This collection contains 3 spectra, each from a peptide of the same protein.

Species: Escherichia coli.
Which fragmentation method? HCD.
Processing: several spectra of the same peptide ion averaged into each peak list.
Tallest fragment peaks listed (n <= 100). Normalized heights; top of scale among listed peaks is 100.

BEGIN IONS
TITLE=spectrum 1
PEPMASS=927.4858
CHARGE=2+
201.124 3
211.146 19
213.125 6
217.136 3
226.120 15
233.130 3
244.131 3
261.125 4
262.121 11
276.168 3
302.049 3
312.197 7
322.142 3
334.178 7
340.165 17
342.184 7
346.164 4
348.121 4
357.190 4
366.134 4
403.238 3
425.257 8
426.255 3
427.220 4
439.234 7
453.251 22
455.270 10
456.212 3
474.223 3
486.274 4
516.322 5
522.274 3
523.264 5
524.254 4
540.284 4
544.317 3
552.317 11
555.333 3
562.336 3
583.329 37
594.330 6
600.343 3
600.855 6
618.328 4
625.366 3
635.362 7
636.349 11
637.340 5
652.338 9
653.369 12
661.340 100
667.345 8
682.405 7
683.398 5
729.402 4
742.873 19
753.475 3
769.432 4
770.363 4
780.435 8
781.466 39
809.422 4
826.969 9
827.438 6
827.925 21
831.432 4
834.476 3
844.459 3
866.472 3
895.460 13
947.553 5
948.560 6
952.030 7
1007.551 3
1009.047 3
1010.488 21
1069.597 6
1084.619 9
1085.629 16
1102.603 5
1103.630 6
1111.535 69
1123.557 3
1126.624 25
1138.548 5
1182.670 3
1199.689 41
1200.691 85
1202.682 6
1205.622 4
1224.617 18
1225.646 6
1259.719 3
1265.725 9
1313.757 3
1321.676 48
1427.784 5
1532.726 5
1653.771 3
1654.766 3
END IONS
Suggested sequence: AKLGYPITDDLDIYTR
Match probability: 0.99
Peak identities:
y2 276.168
internal PIT 312.197
internal LGY 334.178
internal PITD 427.220
y3 439.234
y4 552.317
b11^2+ 594.330
y11-18^2+ 652.338
y11^2+ 661.340
y5 667.345
y12^2+ 742.873
y6 780.435
y14^2+ 827.925
b15-18^2+ 831.432
y7 895.460
y8 1010.488
y9 1111.535
y10 1224.617
y11 1321.676

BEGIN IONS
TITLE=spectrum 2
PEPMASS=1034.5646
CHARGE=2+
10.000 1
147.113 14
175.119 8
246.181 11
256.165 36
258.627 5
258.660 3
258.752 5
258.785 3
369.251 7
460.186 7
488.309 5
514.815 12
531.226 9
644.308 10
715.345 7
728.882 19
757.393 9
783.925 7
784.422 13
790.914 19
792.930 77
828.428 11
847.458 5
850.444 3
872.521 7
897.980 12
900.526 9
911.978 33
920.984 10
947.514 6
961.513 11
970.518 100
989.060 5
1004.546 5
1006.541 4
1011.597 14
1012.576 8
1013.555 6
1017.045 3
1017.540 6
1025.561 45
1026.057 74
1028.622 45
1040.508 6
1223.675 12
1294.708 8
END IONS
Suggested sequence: AALIDC[+57.0215]LAPDRRVEIEVK
Match probability: 0.99
Peak identities:
y1 147.113
y2 246.181
b3 256.165
b4 369.251
internal DC[+57.0215]LA 460.186
y4 488.309
b6 644.308
b7 757.393
y13-18^2+ 783.925
y13-17^2+ 784.422
b14^2+ 790.914
y13^2+ 792.930
b8 828.428
b15^2+ 847.458
y14^2+ 850.444
y7 872.521
y15-18^2+ 897.980
b16^2+ 911.978
b17^2+ 961.513
y8-17 1011.597
precursor-18^2+ 1025.561
precursor-17^2+ 1026.057
y8 1028.622
b10 1040.508
y10-17 1223.675
y11-17 1294.708

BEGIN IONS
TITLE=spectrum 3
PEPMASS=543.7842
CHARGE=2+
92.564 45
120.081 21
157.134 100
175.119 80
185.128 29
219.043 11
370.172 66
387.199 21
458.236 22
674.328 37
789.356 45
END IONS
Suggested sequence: ALIDCLAPDR
Match probability: 0.99
Peak identities:
a2 157.134
y1 175.119
b2 185.128
internal DC 219.043
y3-17 370.172
y3 387.199
y4 458.236
y6 674.328
y7 789.356

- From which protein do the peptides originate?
  Outer membrane protein A (ompA, P0A910).

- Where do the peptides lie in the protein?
  AKLGYPITDDLDIYTR (102-117), AALIDCLAPDRRVEIEVK (318-335), ALIDCLAPDR (319-328).

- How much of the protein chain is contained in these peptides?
  They account for 34 of the protein's 346 residues (10%).